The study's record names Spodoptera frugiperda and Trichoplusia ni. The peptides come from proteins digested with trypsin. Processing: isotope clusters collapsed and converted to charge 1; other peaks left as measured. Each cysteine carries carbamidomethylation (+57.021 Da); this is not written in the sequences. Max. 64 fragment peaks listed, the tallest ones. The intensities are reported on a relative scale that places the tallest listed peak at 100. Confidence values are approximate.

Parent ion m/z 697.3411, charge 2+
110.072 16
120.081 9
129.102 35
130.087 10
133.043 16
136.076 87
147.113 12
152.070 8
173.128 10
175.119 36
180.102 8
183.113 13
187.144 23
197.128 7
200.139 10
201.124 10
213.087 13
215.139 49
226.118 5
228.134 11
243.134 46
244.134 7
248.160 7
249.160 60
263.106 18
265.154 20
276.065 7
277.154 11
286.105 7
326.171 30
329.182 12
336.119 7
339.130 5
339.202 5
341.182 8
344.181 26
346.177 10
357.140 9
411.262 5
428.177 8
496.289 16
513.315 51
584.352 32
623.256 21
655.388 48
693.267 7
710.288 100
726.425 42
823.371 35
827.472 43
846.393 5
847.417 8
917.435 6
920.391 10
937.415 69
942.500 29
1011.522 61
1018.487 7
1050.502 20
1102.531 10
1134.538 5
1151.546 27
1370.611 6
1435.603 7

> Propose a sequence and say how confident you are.
LETLNISSCNSR
Match confidence: 0.99

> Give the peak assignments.
133.043: imm. C(cam); 175.119: y1; 215.139: a2; 243.134: b2; 326.171: b3-H2O; 329.182: int TLN; 344.181: b3; 623.256: y5; 693.267: y6-NH3; 710.288: y6; 823.371: y7; 920.391: y8-NH3; 937.415: y8; 1018.487: b9; 1050.502: y9; 1151.546: y10